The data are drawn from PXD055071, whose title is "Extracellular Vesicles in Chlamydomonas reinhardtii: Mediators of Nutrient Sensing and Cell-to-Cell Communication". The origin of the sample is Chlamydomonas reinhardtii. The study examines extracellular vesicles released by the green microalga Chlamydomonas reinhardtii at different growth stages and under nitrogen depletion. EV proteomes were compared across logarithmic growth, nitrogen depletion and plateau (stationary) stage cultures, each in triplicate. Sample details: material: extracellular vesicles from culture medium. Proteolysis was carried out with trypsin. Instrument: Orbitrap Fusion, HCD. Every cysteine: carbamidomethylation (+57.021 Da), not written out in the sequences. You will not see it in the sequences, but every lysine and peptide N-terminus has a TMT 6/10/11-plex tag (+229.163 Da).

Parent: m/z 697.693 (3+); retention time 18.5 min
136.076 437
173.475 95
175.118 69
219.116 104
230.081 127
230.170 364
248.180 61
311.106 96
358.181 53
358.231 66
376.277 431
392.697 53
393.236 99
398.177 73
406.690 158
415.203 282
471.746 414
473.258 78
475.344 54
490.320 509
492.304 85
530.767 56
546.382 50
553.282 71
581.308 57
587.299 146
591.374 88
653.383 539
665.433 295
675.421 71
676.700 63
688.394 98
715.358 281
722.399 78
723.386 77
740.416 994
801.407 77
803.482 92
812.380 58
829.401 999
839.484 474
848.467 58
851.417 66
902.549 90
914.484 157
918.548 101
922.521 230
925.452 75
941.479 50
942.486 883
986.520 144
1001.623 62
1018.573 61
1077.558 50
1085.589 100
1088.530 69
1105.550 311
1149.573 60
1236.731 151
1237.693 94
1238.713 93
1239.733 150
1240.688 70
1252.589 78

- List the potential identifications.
  QDNQNLYM[+15.9949]VSYNK - 0.99

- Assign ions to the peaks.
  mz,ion
376.277,y1
490.320,y2
653.383,y3
740.416,y4
839.484,y5
986.520,y6
1149.573,y7
358.231,b1
473.258,b2
587.299,b3
715.358,b4
829.401,b5
942.486,b6
1105.550,b7
1252.589,b8
722.399,y4-H2O
723.386,y4-NH3
922.521,y6-CH4SO
1085.589,y7-CH4SO
812.380,b5-NH3
925.452,b6-NH3
1088.530,b7-NH3
801.407,a5
1077.558,a7
311.106,int YM[+15.9949]
136.076,imm. Y
230.170,whole tag

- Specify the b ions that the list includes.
  b1, b2, b3, b4, b5, b6, b7 and b8.

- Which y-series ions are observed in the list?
  y1, y2, y3, y4, y5, y6 and y7.

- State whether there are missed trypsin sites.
  Missed cleavages: none.